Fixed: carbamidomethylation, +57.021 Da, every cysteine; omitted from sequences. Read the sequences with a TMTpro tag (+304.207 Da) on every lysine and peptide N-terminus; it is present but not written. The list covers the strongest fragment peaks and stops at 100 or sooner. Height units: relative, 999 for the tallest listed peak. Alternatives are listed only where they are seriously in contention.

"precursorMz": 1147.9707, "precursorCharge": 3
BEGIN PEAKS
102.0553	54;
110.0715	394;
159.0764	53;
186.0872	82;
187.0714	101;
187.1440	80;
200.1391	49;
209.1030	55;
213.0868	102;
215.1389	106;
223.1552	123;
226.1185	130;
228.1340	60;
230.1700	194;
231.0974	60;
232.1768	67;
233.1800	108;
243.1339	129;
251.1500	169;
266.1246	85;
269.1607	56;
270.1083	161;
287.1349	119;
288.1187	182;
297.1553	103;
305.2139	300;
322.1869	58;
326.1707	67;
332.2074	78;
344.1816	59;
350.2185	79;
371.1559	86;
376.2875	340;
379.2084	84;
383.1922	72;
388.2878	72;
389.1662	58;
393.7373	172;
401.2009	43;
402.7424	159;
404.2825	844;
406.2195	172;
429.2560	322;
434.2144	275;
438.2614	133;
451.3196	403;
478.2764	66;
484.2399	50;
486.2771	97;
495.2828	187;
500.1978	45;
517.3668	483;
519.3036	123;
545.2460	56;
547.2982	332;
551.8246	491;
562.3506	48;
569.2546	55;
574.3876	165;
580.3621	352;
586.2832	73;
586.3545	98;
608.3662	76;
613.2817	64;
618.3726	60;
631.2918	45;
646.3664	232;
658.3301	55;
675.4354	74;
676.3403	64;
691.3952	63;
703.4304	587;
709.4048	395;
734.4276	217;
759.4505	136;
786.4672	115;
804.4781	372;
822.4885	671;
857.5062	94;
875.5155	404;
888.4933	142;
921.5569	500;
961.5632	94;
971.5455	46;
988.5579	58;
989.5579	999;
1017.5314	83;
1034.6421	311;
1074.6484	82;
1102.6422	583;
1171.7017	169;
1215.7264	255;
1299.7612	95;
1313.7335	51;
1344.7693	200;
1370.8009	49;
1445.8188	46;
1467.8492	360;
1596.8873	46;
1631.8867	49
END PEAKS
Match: VLGETANILETGETLEPAGAHLVLEEK (prob. 0.99)
Mods: only the fixed ones | Precursor error: +0.1 ppm | Matched intensity: 78% | Cleavages seen: 23 of 26 | Species: Homo sapiens | Measured neutral mass: 3440.890 Da
Explained peaks: imm(E) at 102.0553, imm(H) at 110.0715, TG internal at 159.0764, AN internal at 186.0872, GE internal at 187.0714, TL-CO internal at 187.1440, NI-CO internal at 200.1391, AH internal at 209.1030, ET-H2O internal at 213.0868, TL internal at 215.1389, HL-CO internal at 223.1552, PAG internal at 226.1185, NI internal at 228.1340, ET internal at 231.0974, LE internal at 243.1339, HL internal at 251.1500, GAH internal at 266.1246, GET-H2O internal at 270.1083, TAN internal at 287.1349, GET internal at 288.1187, PAGA internal at 297.1553, cleaved tag at 305.2139, AHL internal at 322.1869, LET-H2O internal at 326.1707, LET internal at 344.1816, HLV internal at 350.2185, a1 at 376.2875, GAHL internal at 379.2084, TGET internal at 389.1662, LGET internal at 401.2009, y4-H2O++ at 402.7424, b1 at 404.2825, PAGAH internal at 434.2144, y1 at 451.3196, b2 at 517.3668, PAGAHL internal at 547.2982, y2-H2O at 562.3506, b3 at 574.3876, y2 at 580.3621, y7++ at 586.3545, a4 at 675.4354, y3-H2O at 691.3952, b4 at 703.4304, y3 at 709.4048, y11++ at 734.4276, b5-H2O at 786.4672, b5 at 804.4781, y4 at 822.4885, b6-H2O at 857.5062, b6 at 875.5155, y5 at 921.5569, a7 at 961.5632, b7-H2O at 971.5455, b7 at 989.5579, y6 at 1034.6421, a8 at 1074.6484, b8 at 1102.6422, y7 at 1171.7017, b9 at 1215.7264, y9 at 1299.7612, b10 at 1344.7693, y10 at 1370.8009, b11 at 1445.8188, y11 at 1467.8492, y12 at 1596.8873, b13 at 1631.8867

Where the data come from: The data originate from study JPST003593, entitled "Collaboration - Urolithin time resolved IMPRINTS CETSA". Sample origin: Homo sapiens. The sample: strain: HEK293; material: cells; fraction: 8. The digestion used trypsin. Fragmentation by HCD; spectra measured on Q Exactive.